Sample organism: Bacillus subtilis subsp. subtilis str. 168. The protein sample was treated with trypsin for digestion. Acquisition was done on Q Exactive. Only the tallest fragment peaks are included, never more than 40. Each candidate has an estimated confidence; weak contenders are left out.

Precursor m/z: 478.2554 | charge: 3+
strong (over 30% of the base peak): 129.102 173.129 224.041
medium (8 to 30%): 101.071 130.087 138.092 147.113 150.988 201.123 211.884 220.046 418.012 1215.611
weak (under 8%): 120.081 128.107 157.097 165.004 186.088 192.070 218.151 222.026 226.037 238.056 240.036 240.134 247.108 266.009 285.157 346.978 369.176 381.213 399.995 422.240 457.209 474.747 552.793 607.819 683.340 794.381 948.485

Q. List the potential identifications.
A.
* SLQGVTGRPDFQK | 0.99

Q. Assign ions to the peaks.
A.
ion	m/z
a2+	173.129
y1-H2O+	129.102
imm Q	101.071
y1+	147.113
b2+	201.123
y11-NH3+	1215.611
y1-NH3+	130.087
y2++	138.092
y8+	948.485
y3+	422.240
imm F	120.081
y10++	552.793
y11-H2O++	607.819
int. GV	157.097
y8++	474.747
b4-NH3+	369.176
int. QG	186.088
int. QGV	285.157

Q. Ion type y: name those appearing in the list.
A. y1, y2, y3, y8 and y10.

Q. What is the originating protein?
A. Replicative helicase loader DnaI (dnaI, P06567), residues 7 to 19.